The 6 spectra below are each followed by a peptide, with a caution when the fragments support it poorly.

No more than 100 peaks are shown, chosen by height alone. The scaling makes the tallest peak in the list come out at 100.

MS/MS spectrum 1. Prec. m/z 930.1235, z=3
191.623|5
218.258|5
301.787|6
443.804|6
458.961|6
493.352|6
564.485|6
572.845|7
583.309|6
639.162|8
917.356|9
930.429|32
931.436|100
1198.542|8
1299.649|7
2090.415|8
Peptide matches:
1) DGDHFERVGGQDSAGDLM[+15.9949]IRNIQLK at M+1	low, 40%
2) other	low, 60%
Peak labels: 1198.54: b11+, 572.85: y9++, 1299.65: y23-NH3++

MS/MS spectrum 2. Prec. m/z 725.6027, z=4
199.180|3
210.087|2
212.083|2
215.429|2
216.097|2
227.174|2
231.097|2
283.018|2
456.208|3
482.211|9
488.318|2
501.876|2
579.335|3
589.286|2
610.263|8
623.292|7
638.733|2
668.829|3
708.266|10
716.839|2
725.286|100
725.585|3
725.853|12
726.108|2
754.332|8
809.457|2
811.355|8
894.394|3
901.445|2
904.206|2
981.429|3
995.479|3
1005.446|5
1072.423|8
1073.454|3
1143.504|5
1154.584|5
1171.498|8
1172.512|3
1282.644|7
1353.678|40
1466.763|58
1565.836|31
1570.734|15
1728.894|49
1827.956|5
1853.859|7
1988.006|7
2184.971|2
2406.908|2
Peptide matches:
1) [+57.0215]-RFDFMGTC[+57.0215]VYVLAQTC[+57.0215]GTRPGLHR	moderate, 65%
2) RFD[+57.0215]FMGTC[+57.0215]VYVLAQTC[+57.0215]GTRPGLHR	very low, 5%
3) other	very low, 30%
Peak labels for the first candidate: 1466.76: y13+, 1728.89: y15+, 1353.68: y12+, 1565.84: y14+, 811.36: b6+, 754.33: b5+, 1072.42: b8+, 1171.50: b9+, 1282.64: y11+, 623.29: b4+, 1988.01: y17+, 1143.50: a9+, 1827.96: y16+, 1154.58: y10+, 668.83: y12-NH3++, 894.39: b7-H2O+, 579.34: y5+

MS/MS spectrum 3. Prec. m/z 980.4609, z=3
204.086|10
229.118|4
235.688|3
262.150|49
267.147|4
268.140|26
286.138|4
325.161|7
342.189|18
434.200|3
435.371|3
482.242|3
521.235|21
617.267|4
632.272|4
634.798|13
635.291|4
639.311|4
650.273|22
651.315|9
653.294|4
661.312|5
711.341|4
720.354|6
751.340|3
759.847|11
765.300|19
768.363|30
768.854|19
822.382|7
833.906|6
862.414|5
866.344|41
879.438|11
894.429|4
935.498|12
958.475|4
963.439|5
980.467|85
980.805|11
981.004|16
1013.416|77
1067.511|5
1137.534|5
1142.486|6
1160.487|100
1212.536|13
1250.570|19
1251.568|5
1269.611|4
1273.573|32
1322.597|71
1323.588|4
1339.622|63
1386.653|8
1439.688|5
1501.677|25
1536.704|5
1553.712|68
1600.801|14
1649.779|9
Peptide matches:
1) [+57.0215]-QRPPDLDTSSNAVDLLFFTDESGDSR	low, 50%
2) QRPPD[+57.0215]LDTSSNAVDLLFFTDESGDSR	very low, 5%
3) other	low, 45%
Peak labels for the first candidate: 1160.49: y10+, 1013.42: y9+, 1322.60: b12-NH3+, 1553.71: b14+, 1339.62: b12+, 262.15: y2+, 866.34: y8+, 1273.57: y11+, 768.36: b14-H2O++, 1501.68: y13+, 650.27: y6+, 521.24: y5+, 765.30: y7+, 768.85: b14-NH3++, 1250.57: b11-H2O+, 342.19: b2+, 634.80: b11++, 879.44: b7+, 651.32: b5+, 1649.78: b15-NH3+, 1386.65: y12+, 325.16: b2-NH3+, 833.91: b15++, 1142.49: y10-H2O+, 862.41: b7-NH3+, 1536.70: b14-NH3+, 1067.51: b9+, 661.31: b12-H2O++, 963.44: b8-NH3+, 1251.57: b11-H2O+ isotope, 286.14: int AVD, 229.12: int DL, 632.27: y6-H2O+, 711.34: b13-NH3++, 434.20: y4+, 751.34: y13++

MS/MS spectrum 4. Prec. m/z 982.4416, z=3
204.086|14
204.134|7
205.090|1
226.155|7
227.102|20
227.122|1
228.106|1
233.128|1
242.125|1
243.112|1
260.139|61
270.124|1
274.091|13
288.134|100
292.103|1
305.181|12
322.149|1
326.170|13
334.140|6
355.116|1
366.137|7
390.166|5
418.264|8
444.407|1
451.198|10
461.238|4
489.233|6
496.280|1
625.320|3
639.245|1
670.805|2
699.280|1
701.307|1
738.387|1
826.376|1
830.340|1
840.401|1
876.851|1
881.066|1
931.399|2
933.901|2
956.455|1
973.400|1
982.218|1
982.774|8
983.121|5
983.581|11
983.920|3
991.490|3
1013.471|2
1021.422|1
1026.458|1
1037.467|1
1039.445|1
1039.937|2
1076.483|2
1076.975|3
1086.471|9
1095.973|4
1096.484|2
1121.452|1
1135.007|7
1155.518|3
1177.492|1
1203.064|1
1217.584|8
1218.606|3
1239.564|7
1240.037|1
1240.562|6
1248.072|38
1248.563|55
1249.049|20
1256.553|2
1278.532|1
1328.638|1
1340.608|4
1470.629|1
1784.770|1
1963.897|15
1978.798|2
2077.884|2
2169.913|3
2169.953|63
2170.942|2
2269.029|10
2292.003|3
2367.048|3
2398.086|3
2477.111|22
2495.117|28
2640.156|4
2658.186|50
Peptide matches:
1) TWYPEVPKC[+57.0215]EWETPEGC[+57.0215]EQVLTGK and a sodium ion in place of a proton (+21.982 Da), position not fixed by the fragments	high, 90%
Source protein: C4b-binding protein alpha chain (C4BPA, P04003)
Peak labels: 288.13: b2+, 2169.95: y18+, 260.14: a2+, 1248.56: y21++ isotope, 2658.19: y22+, 1248.07: y21++, 2495.12: y21+, 2477.11: y21-H2O+, 227.10: int PE, 326.17: int PEV, 305.18: y3+, 2269.03: y19+, 451.20: b3+, 418.26: y4+, 1239.56: y11+, 226.16: int PK, 1135.01: y19++, 204.13: y2+, 1240.56: y11+ isotope, 489.23: int YPEV, 390.17: int YPE, 2640.16: y22-H2O+, 1340.61: y12+, 2398.09: y20+, 1076.98: y18-NH3++, 1076.48: y18-H2O++, 2170.94: y18+ isotope, 1013.47: y9+, 670.81: y12++, 701.31: int PKC[+57.0215]EW, 228.11: int PE isotope, 956.46: y8+, 270.12: b2-H2O+, 1784.77: y15+

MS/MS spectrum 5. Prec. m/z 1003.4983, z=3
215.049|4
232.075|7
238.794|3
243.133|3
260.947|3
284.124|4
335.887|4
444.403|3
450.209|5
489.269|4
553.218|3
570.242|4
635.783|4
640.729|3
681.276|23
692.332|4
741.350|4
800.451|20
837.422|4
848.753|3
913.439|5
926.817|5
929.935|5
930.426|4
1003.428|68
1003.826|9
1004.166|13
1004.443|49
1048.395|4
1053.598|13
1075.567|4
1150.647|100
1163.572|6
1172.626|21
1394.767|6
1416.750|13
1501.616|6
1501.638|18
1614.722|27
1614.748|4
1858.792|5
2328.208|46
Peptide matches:
1) AC[+57.0215]PSHQPDISSGLELPFPPGVPTLDNIK plus a sodium ion in place of a proton (+21.982 Da), site not determined	low, 40%
2) other	low, 60%
Peak labels: 1150.65: y11+, 2328.21: y22+, 1614.72: b15+, 681.28: b6+, 800.45: y7+, 1501.64: b14+, 1053.60: y10+, 232.08: b2+, 1394.77: y13+, 450.21: int PSHQ, 489.27: y4+, 553.22: b5+, 243.13: int LE

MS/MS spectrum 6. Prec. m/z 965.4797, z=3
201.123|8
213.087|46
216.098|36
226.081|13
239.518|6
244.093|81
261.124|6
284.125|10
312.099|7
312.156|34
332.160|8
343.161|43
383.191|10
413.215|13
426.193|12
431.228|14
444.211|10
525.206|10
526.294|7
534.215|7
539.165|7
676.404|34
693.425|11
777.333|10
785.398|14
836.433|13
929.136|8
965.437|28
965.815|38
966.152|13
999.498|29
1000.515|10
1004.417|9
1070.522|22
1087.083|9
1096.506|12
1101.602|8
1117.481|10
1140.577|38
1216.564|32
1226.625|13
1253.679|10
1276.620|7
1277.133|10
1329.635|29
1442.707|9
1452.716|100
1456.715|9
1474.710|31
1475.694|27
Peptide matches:
1) NEVTYDPYLVLIPDVAAYC[+57.0215]PAYVVK plus a sodium ion in place of a proton (+21.982 Da), site not determined	high, 90%
Source protein: IgGFc-binding protein (FCGBP, Q9Y6R7)
Peak labels: 1452.72: y13+, 244.09: b2+, 213.09: int PD, 343.16: b3+, 216.10: a2+, 312.16: int PDV, 676.40: y6+, 1216.56: b10+, 999.50: y8+, 1329.64: b11+, 1070.52: y9+, 431.23: int PAYV, 836.43: y7+, 226.08: b2-H2O+, 426.19: b4-H2O+, 444.21: b4+, 383.19: int PDVA, 1117.48: b9+, 1442.71: b12+, 201.12: int VT, 332.16: int PAY, 261.12: int PY

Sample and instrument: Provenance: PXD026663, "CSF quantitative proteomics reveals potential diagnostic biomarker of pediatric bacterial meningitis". Species sampled: Homo sapiens. Peptides were generated by digestion with trypsin. Source instrument: Q Exactive. Fragment m/z values are singly charged equivalents where a charge could be assigned, and as recorded otherwise.